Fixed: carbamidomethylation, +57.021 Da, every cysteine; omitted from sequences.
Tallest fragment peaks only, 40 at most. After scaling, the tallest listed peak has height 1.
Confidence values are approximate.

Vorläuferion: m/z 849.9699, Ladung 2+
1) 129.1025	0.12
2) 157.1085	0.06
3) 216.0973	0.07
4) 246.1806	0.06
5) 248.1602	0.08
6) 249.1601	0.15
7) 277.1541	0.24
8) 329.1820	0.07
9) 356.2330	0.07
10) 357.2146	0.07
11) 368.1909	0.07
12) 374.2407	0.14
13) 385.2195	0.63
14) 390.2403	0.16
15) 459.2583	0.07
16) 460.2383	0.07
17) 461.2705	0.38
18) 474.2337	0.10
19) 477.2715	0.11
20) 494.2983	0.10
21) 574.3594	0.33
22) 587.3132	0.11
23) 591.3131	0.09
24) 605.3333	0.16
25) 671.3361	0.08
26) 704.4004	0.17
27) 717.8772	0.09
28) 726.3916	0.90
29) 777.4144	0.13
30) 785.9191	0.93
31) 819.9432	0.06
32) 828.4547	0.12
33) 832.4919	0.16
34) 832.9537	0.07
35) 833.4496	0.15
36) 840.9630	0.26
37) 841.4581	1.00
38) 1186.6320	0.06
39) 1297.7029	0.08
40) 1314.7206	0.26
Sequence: RLDQIFVRPNPDTK
Est. probability: 0.90
Mods: none; Chemical formula: C75H123N23O22; Theoretical neutral mass: 1697.9213 Da; Mass error: +2.3 ppm; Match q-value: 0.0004; Protein match: FACT complex subunit SPT16 (SPT16, P32558); Residues: 679-692
Peaks accounted for: prec-NH3²⁺ 841.4581, b12²⁺ 726.3916, b3 385.2195, prec-H2O²⁺ 840.9630, y11 1314.7206, y1-H2O 129.1025, b12-NH3²⁺ 717.8772, y2 248.1602, y6 671.3361, y4 460.2383, b3-NH3 368.1909

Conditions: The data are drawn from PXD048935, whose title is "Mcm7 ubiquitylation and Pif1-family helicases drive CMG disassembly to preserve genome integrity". The origin of the sample is Saccharomyces cerevisiae. The study asks which proteins partner with the F-box protein Dia2 of the SCF-Dia2 ubiquitin ligase in budding yeast, and which partners depend on the Dia2 TPR domain. Protein A-tagged Dia2 or Dia2∆TPR was immunoprecipitated from S-phase cell extracts. Controls were TAP tag alone and TAP-tagged Sld5 of the CMG helicase. IgG bead immunoprecipitation from S-phase yeast extracts; SDS-PAGE on 4-12% Bis-Tris gels; each lane cut into 40 slices, trypsin digested (GeLC40); LC-MS/MS on Orbitrap Exploris 480; Scaffold analysis. Recorded for this sample: strain: W303 background; material: cell extract immunoprecipitate; time: mid S-phase; extract: IgG immunoprecipitation, gel lane cut into 40 slices. Enzyme: trypsin. MS instrument: Orbitrap Exploris 480.